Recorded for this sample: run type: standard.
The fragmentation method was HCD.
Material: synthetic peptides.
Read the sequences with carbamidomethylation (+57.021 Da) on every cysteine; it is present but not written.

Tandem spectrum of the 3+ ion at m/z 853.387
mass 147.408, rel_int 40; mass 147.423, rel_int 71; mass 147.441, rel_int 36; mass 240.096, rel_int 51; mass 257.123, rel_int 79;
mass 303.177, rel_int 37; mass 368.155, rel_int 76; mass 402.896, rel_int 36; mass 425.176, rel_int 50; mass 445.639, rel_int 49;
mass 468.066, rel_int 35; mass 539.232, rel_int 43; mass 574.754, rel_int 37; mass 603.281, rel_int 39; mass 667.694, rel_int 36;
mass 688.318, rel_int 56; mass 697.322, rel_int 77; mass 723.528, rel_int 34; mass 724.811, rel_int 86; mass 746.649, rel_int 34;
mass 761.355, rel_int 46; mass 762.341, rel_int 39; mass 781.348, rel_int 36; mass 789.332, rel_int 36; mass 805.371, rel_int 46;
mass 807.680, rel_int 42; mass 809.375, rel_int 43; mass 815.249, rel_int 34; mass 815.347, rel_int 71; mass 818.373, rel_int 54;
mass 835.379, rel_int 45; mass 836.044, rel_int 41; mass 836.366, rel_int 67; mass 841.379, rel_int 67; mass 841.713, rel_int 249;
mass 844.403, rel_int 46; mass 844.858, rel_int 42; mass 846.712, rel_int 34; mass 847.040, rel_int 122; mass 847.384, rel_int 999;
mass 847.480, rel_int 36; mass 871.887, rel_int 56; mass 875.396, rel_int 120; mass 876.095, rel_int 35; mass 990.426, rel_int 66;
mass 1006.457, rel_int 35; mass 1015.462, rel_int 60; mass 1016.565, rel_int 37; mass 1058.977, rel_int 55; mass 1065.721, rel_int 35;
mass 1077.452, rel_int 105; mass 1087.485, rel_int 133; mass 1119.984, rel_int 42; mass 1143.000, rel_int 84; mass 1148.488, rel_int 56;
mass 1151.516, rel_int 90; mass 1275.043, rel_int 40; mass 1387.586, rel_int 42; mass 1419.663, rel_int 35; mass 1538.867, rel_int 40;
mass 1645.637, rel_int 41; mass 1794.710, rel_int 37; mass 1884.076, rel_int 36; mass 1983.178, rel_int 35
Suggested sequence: QQQGSSTVLHENTASDGGGTANDQR (very strong)
Elemental formula: C99H160N36O44; Calculated mass: 2557.1389 Da; Share of listed intensity explained: 57%; Bonds covered: 14 of 24; Order not shown by the fragments: S6-V8, H10-T13, G19-T20, A21-D23, Q24-R25
Peak assignments:
303.177	y2+ +QR
603.281	y5+ +AND
761.355	y7+ +GT
818.373	y8+ +G
875.396	y9+ +G
990.426	y10+ +D
1077.452	y11+ +S
539.232	y11++
1148.488	y12+ +A
574.754	y12++
815.347	y16++
871.887	y17++ +L
1015.462	y20++ +STV
1058.977	y21++ +S
1087.485	y22++ +G
1151.516	y23++ +Q
257.123	b2+ +QQ
1006.457	y20-H2O++
1143.000	y23-NH3++
240.096	b2-NH3+
368.155	b3-NH3+
425.176	b4-NH3+
697.322	b13-NH3++
1119.984	b23-NH3++
847.384	p-H2O+++